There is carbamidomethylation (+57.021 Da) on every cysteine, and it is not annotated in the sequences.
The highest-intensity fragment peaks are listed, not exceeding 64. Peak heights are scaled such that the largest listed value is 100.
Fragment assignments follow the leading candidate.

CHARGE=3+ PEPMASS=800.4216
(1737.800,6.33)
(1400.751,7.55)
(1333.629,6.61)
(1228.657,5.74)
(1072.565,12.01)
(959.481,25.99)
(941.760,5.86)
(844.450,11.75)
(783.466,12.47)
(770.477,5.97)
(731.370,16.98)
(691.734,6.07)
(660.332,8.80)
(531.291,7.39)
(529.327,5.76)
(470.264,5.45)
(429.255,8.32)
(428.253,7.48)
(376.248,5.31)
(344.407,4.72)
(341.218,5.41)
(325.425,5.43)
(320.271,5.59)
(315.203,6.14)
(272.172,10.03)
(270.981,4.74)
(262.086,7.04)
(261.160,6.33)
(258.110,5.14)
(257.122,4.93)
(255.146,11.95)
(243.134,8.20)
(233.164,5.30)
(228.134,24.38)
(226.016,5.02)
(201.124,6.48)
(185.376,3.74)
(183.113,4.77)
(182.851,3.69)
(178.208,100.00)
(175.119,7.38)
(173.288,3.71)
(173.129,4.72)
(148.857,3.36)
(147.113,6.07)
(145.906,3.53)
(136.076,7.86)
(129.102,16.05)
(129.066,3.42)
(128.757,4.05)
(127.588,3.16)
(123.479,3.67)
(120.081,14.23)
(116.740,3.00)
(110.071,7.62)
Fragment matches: 175.12 = y1, 531.29 = y4, 660.33 = y5, 731.37 = y6, 844.45 = y7, 959.48 = y8, 1072.57 = y9, 228.13 = b2, 341.22 = b3, 470.26 = b4
Proposed sequence: INIELEQLINM(ox)IDIAENEIR
Confidence: 0.99
Modified residues: oxidation on M11
Chemical formula: C103H175N27O36S
Calculated mass: 2398.2414 Da
Error: +0.7 ppm
Explained intensity: 25%
Cleavages seen: 10 of 19
Precursor neutral mass: 2398.243 Da
Residues whose order the peaks leave open: I1-N2, L5-M11, N17-I19

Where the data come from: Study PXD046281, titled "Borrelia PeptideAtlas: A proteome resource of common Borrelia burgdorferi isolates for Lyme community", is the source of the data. This sample is of Borreliella burgdorferi origin. Recorded for this sample: run type: fraction series; strain: B31-5A4; extract: total proteome, high pH reversed-phase fractionation; fraction: fraction 5.